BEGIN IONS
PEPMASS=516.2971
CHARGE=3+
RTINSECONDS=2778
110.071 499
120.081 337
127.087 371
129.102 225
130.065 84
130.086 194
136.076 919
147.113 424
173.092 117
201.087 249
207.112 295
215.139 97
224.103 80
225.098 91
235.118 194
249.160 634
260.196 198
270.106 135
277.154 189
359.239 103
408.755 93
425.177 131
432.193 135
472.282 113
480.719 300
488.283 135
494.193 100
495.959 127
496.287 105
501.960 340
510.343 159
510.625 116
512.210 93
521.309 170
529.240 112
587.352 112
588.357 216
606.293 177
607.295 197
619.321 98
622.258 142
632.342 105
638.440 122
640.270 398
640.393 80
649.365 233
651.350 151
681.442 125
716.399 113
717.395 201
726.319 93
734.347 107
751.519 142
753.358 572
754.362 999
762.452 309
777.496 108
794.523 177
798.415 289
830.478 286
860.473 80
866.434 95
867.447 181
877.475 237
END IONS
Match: HSAESQILK(carb)HLLK
Assignment confidence: 90%
Alternative assignments: none close
Modified residues: carbamylation on K9
Molecular formula: C68H115N21O20
Monoisotopic mass: 1545.8627 Da
Mass error: +4.4 ppm
From protein: Nicotinamide N-methyltransferase (NNMT, P40261)
Residues: 31-43
Taxon: Homo sapiens
Order taken from the database: H1-S2, A3-E4, H10-L11
Assigned peaks: y_1 147.113 | y_2 260.196 | y_4 510.343 | y_5 681.442 | y_6 794.523 | b_2 225.098 | b_4 425.177 | b_5 512.210 | b_6 640.270 | b_7 753.358 | b_8 866.434 | y_1-H2O 129.102 | y_1-NH3 130.086 | y_6-NH3 777.496 | b_5-H2O 494.193 | b_6-H2O 622.258 | precursor-NH3^3 510.625 | immonium H 110.071

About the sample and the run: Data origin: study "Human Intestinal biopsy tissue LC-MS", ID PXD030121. The sample analysed here came from Homo sapiens. Experimental condition: material: colon biopsy tissue; clinical group: severe ulcerative colitis; treatment: none (no infliximab history). Proteolytic enzyme: trypsin. Acquisition details: instrument Orbitrap Exploris 480, fragmentation HCD.